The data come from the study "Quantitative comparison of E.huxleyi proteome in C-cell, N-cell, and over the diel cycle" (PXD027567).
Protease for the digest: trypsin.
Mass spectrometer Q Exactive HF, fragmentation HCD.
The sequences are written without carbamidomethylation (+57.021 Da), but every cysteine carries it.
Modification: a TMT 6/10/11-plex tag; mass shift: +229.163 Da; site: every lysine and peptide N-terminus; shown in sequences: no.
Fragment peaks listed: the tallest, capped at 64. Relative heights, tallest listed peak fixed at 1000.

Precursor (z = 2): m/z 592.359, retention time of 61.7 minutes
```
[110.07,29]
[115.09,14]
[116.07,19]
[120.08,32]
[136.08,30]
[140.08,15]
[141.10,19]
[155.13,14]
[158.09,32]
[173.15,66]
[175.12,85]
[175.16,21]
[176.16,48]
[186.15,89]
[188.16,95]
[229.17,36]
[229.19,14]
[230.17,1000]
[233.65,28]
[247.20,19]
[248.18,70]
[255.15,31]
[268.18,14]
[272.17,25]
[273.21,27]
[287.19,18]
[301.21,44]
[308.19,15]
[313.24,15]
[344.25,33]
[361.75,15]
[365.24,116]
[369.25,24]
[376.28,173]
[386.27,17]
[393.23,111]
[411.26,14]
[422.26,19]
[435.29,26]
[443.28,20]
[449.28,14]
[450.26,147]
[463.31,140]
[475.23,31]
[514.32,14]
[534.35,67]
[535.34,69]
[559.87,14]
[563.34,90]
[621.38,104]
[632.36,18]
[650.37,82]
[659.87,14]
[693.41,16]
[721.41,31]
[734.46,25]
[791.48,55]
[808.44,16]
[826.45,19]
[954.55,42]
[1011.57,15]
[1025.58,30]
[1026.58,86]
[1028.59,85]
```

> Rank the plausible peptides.
YGLSASK - almost certain, 99%

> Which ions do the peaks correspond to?
230.17: whole tag
376.28: y1
450.26: b2
463.31: y2
365.24: a1
393.23: b1
621.38: y4
563.34: b3
650.37: b4
535.34: a3
534.35: y3
791.48: y6
721.41: b5
136.08: Imm-Y
734.46: y5
422.26: a2
632.36: b4-H2O
693.41: a5
808.44: b6

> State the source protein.
Cell division cycle protein 48 (EMIHUDRAFT_461250, R1E8X3), residues 494 to 500.